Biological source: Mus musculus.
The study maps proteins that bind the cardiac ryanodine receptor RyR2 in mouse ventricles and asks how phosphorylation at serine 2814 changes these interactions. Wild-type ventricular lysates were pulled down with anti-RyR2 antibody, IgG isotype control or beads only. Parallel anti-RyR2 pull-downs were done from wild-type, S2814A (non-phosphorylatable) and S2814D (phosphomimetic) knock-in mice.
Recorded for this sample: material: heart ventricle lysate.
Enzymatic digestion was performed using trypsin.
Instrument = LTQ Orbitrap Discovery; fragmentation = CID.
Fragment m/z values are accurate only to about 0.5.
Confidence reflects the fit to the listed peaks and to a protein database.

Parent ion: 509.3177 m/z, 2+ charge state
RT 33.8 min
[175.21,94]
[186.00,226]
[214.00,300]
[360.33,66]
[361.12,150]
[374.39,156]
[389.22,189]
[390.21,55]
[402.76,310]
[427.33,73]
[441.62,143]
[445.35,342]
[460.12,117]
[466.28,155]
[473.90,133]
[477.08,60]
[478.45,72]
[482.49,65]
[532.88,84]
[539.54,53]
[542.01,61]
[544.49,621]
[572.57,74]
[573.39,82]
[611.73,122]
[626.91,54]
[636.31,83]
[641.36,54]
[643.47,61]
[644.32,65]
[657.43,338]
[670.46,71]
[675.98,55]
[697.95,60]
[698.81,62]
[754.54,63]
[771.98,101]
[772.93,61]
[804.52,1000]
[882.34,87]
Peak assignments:
m/z 175.21: y1
m/z 186.00: a2
m/z 214.00: b2
m/z 361.12: b3
m/z 374.39: y3
m/z 402.76: y7(2+)
m/z 427.33: y4-18
m/z 445.35: y4
m/z 544.49: y5
m/z 573.39: b5
m/z 644.32: b6
m/z 657.43: y6
m/z 804.52: y7
Suggested sequence: [+57.0215]-GVFIVAAKR
Probability: 75%